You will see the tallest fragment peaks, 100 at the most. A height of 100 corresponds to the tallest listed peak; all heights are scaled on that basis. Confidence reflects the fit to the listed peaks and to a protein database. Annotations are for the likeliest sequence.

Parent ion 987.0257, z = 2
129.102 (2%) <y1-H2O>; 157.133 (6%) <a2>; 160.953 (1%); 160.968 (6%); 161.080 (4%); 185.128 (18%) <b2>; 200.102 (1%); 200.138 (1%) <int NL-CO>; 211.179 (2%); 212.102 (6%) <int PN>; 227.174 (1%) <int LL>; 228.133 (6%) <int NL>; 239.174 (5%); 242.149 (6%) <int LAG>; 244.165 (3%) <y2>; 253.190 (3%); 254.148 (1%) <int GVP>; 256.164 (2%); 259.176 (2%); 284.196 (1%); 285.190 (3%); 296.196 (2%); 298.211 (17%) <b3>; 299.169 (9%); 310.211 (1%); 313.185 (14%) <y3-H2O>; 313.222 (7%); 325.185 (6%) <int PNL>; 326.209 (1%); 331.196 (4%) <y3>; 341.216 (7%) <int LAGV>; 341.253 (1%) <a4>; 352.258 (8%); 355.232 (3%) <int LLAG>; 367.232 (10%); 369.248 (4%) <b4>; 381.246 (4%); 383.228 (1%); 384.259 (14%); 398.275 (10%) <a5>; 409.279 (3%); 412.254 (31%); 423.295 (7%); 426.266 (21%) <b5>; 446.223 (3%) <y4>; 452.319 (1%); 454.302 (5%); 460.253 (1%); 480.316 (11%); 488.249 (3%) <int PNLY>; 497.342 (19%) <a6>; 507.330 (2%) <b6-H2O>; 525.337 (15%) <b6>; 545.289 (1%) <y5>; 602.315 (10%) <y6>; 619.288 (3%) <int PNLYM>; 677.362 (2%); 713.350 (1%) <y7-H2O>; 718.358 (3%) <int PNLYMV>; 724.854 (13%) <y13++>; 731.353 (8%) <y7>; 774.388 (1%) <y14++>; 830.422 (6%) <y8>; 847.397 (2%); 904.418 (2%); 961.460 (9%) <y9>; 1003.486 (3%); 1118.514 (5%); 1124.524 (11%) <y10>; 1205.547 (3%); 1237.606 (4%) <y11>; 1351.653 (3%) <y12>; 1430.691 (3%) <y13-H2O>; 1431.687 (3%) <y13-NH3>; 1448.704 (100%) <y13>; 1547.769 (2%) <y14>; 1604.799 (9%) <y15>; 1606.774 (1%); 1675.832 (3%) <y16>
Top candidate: ALLAGVPNLYMVEGVDSPK
Conf.: confident, 99%
Could also be: none found
Modifications: none; Monoisotopic mass: 1972.0339 Da; Mass error: +1.5 ppm; Matched intensity: 70%; Bond coverage: 16 of 18; Observed mass: 1972.037 Da; Order not fixed by the main ion series: A1-L2, P18-K19

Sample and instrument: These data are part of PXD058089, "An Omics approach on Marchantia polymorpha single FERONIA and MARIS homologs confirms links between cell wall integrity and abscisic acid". Sample origin: Marchantia polymorpha. Conditions of this sample: run type: fraction series; material: thallus with rhizoids; pooled conditions: Tak-1, Tak-2, Mpfer-1, Mpmri-1; extract: strong cation exchange fractionation; fraction: SCX fraction 5. Enzymatic digestion was performed using trypsin. Acquisition details: instrument Q Exactive Plus, fragmentation HCD.